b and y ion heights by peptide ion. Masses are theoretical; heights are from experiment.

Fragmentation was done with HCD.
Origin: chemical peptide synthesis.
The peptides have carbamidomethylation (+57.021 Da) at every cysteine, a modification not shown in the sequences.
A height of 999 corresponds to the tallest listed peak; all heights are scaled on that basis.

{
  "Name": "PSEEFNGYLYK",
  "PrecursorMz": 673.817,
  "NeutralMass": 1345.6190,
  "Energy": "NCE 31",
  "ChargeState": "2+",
  "mass_to_charge": [147.113,185.092,310.176,314.135,423.260,443.177,586.324,590.246,643.345,704.289,757.388,761.310,904.456,924.373,1033.499,1037.457,1162.542,1249.573],
  "intensity": [629,629,969,290,460,529,160,210,430,60,310,100,559,120,460,140,579,999],
  "assignment": ["y1","b2","y2","b3","y3","b4","y4","b5","y5","b6","y6","b7","y7","b8","y8","b9","y9","y10"]
}

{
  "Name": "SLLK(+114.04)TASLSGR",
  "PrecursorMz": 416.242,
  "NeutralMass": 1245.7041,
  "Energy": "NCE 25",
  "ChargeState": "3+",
  "mass_to_charge": [175.119,201.123,232.140,260.148,278.676,314.207,319.172,432.257,467.259,519.289,523.801,590.326,691.373,728.430,815.462],
  "intensity": [180,719,70,60,70,80,909,450,440,999,909,340,639,90,80],
  "assignment": ["y1","b2","y2","y5^2","b4^2","b3","y3","y4","y8^2","y5","y9^2","y6","y7","b6","b7"]
}

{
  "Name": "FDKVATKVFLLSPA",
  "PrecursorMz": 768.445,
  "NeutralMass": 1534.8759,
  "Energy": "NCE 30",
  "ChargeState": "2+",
  "mass_to_charge": [187.108,263.103,274.140,391.198,490.266,561.303,575.337,631.879,637.398,662.351,675.395,723.921,790.446,874.540,889.514,975.587,1036.583,1046.625,1145.693,1149.667,1262.751,1349.783],
  "intensity": [999,20,300,60,130,60,30,20,20,40,50,10,30,10,50,20,30,40,20,60,130,190],
  "assignment": ["y2","b2","y3","b3","b4","b5","b10^2","b11^2","y12^2","b6","b12^2","b13^2","b7","y8","b8","y9","b9","y10","y11","b10","b11","b12"]
}

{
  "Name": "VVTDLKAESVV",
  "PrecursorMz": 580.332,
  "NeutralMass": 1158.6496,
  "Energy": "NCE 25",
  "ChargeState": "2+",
  "mass_to_charge": [118.086,199.144,217.155,300.192,304.187,415.219,472.258,481.264,521.793,528.303,530.798,632.361,656.398,727.435,745.445,856.477,860.472,943.509,961.520,1042.578,1060.589],
  "intensity": [380,999,130,90,40,60,110,50,80,90,20,80,10,10,60,80,100,360,859,170,40],
  "assignment": ["y1","b2","y2","b3","y3","b4","b9^2","y9^2","b10^2","b5","y10^2","y6","b6","b7","y7","b8","y8","b9","y9","b10","y10"]
}

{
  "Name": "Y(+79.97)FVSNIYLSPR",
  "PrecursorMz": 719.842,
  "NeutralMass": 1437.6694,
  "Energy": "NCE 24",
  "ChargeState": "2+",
  "mass_to_charge": [175.119,272.172,359.204,391.105,472.288,490.174,524.793,577.206,598.327,635.351,691.249,748.435,804.333,862.478,949.510,967.396,1048.579,1080.480,1167.512],
  "intensity": [20,320,759,529,240,270,40,70,20,769,50,210,280,290,999,90,330,120,30],
  "assignment": ["y1","y2","y3","b2","y4","b3","y9^2","b4","y10^2","y5","b5","y6","b6","y7","y8","b7","y9","b8","b9"]
}

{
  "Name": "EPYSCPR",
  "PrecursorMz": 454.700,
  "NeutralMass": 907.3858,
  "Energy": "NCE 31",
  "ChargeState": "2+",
  "mass_to_charge": [175.119,260.121,272.172,341.652,390.179,432.202,519.234,682.298,779.350],
  "intensity": [70,10,450,70,110,390,999,809,10],
  "assignment": ["y1","y4^2","y2","y5^2","y6^2","y3","y4","y5","y6"]
}

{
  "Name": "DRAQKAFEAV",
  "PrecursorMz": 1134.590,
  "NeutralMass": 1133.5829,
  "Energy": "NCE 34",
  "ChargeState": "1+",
  "mass_to_charge": [272.135,343.172,471.231,599.326,664.366,670.363,817.432,863.462,946.474,1017.511,1019.563],
  "intensity": [100,180,100,140,100,60,80,50,420,150,999],
  "assignment": ["b2","b3","b4","b5","y6","b6","b7","y8","b8","b9","y9"]
}